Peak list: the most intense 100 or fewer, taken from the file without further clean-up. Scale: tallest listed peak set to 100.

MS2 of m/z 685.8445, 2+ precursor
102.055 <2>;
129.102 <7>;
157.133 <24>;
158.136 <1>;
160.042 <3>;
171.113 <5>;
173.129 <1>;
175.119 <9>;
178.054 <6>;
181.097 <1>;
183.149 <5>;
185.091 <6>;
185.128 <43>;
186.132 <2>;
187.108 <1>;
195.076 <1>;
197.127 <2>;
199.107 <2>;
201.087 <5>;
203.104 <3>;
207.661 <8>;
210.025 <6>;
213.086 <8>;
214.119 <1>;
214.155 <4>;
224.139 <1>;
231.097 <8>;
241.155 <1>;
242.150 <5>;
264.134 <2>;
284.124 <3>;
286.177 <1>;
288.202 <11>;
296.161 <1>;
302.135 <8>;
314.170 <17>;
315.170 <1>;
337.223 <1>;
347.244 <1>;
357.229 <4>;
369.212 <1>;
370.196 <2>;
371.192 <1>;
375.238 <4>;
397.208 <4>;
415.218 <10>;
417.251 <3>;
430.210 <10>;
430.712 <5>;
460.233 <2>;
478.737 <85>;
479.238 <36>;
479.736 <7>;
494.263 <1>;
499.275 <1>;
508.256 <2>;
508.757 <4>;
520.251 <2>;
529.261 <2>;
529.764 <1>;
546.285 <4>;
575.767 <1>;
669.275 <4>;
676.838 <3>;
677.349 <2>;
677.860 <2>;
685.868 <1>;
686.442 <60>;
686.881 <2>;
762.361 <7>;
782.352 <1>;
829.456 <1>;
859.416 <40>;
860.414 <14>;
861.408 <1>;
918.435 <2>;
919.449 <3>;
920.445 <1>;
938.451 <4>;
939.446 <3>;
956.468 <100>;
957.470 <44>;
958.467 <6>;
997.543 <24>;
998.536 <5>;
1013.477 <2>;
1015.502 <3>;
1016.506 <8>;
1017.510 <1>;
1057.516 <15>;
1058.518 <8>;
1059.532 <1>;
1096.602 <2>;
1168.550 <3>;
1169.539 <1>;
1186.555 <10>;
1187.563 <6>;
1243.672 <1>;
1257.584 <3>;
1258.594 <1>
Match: LAETPPSEEELR (0.99)
PTMs: none
Molecular formula: C58H95N15O23
Calculated monoisotopic mass: 1369.6725 Da
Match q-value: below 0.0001
Order not fixed by the main ion series: S7-E8
Labelled peaks: 102.055 (imm. E), 157.133 (a2), 158.136 (a2 isotope), 171.113 (internal TP-CO), 175.119 (y1), 181.097 (internal TP-H2O), 185.091 (internal PS), 185.128 (b2), 186.132 (b2 isotope), 199.107 (internal TP), 201.087 (internal AE), 203.104 (internal ET-CO), 213.086 (internal ET-H2O), 231.097 (internal ET), 284.124 (internal AET-H2O), 286.177 (a3), 288.202 (y2), 296.161 (b3-H2O), 302.135 (internal AET), 314.170 (b3), 315.170 (b3 isotope), 397.208 (b4-H2O), 415.218 (b4), 430.210 (y7++), 430.712 (y7++ isotope), 478.737 (y8++), 479.238 (y8++ isotope), 479.736 (y8++ 2nd isotope), 494.263 (b5-H2O), 520.251 (y9-H2O++), 529.261 (y9++), 529.764 (y9++ isotope), 546.285 (y4), 669.275 (internal PPSEEE), 676.838 (precursor-H2O++), 762.361 (y6), 859.416 (y7), 860.414 (y7 isotope), 938.451 (y8-H2O), 939.446 (y8-H2O isotope), 956.468 (y8), 957.470 (y8 isotope), 958.467 (y8 2nd isotope), 1057.516 (y9), 1058.518 (y9 isotope), 1168.550 (y10-H2O), 1169.539 (y10-NH3), 1186.555 (y10), 1187.563 (y10 isotope), 1257.584 (y11), 1258.594 (y11 isotope)

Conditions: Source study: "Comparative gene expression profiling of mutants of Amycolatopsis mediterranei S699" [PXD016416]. The sample was taken from Amycolatopsis mediterranei S699. Proteome profiling compares wild type Amycolatopsis mediterranei S699 with the mutant DCO#34, which produces 24-desmethylrifamycin B, at 42 h and 96 h of growth to study how rifamycin and its analog are made. A strain that does not produce the analog serves as negative control. Recorded for this sample: material: cells. Protease for the digest: trypsin. Source instrument: Q Exactive.